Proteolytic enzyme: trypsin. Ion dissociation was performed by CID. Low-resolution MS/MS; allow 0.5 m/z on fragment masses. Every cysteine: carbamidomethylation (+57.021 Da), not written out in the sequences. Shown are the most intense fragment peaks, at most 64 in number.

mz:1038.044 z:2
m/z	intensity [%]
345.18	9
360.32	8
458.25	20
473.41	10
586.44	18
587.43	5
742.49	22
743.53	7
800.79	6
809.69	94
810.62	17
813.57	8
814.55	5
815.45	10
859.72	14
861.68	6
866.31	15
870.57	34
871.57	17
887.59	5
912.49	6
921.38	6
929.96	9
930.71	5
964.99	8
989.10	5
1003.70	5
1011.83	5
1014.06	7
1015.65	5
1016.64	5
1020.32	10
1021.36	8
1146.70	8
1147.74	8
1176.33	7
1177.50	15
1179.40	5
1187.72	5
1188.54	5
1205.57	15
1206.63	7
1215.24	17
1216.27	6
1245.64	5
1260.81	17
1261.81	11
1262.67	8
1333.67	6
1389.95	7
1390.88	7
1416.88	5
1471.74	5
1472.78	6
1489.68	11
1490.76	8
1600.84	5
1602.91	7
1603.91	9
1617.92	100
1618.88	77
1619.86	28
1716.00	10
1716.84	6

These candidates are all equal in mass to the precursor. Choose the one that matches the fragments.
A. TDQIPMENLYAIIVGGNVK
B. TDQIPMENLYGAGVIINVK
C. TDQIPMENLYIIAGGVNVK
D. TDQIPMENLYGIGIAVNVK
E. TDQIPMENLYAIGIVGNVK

B, namely TDQIPMENLYGAGVIINVK. Looking at matched b and y ions, we get 14 for A, 22 for B, 14 for C, 16 for D and 14 for E.

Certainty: almost certain
Labelled peaks: {"1617.92": "y15", "809.69": "y15++", "1618.88": "y15 iso1", "870.57": "y9", "742.49": "y7", "458.25": "b4", "586.44": "y5", "1260.81": "y12", "871.57": "y9 iso1", "866.31": "y16++", "1205.57": "b10", "1489.68": "b14", "1261.81": "y12 iso1", "473.41": "y4", "1716.00": "b16", "815.45": "b7", "929.96": "y17++", "345.18": "b3", "1490.76": "b14 iso1", "360.32": "y3", "813.57": "y8", "1146.70": "y11", "743.53": "y7 iso1", "1389.95": "y13", "1390.88": "y13 iso1", "1206.63": "b10 iso1", "1602.91": "b15", "1333.67": "b12", "1472.78": "b14-NH3", "1716.84": "b16 iso1", "912.49": "b8-NH3", "1188.54": "b10-NH3", "814.55": "y8 iso1", "1245.64": "b11-NH3", "1471.74": "b14-H2O", "1600.84": "y15-NH3", "1187.72": "b10-H2O", "1015.65": "y10-H2O", "587.43": "y5 iso1"}